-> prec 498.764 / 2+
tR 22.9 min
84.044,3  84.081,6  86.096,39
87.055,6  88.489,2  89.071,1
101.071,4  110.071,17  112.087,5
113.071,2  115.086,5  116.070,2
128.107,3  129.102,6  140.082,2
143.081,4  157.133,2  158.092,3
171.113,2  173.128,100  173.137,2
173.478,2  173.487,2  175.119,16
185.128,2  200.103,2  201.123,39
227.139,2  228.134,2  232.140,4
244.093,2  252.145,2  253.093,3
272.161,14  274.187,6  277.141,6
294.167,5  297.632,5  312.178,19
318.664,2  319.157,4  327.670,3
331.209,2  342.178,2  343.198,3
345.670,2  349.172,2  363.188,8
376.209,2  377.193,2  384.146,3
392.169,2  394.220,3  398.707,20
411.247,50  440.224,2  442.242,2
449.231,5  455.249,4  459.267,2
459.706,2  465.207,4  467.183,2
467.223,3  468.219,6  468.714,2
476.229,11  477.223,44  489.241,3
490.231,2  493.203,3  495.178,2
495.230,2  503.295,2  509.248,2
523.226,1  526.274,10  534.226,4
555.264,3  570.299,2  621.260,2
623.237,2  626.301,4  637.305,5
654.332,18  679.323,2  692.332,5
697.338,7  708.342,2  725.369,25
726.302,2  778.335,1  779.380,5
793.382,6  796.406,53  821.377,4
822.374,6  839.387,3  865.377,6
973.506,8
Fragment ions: 274.187 is y2, 411.247 is y3, 526.274 is y4, 654.332 is y5, 327.670 is y5 2+, 725.369 is y6, 363.188 is y6 2+, 796.406 is y7, 398.707 is y7 2+, 455.249 is y8 2+, 201.123 is b2, 272.161 is b3, 343.198 is b4, 440.224 is b8 2+, 394.220 is y3-NH3, 509.248 is y4-NH3, 637.305 is y5-NH3, 318.664 is y5-H2O 2+, 319.157 is y5-NH3 2+, 708.342 is y6-NH3, 779.380 is y7-NH3, 173.128 is a2, 115.086 is int(AA-CO), 143.081 is int(AA), 157.133 is int(LA-CO), 185.128 is int(LA), 200.103 is int(AQ), 244.093 is int(QD), 253.093 is int(DH), 294.167 is int(HR), 84.044 is imm(Q-NH3), 86.096 is imm(L/I), 101.071 is imm(Q), 110.071 is imm(H), 112.087 is imm(R-NH3)
Matches:
  SLAAQDHRV [0.99]
Elemental formula: C41H69N15O14
Bonds covered: 8 of 8
Protein: F-box/WD repeat-containing protein 9 (FBXW9, Q5XUX1)
Position in protein: 231-239
Protein's organism: Homo sapiens

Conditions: Origin (species): Homo sapiens. No protease step here; the peptides were measured undigested. Acquisition: HCD on Orbitrap Fusion.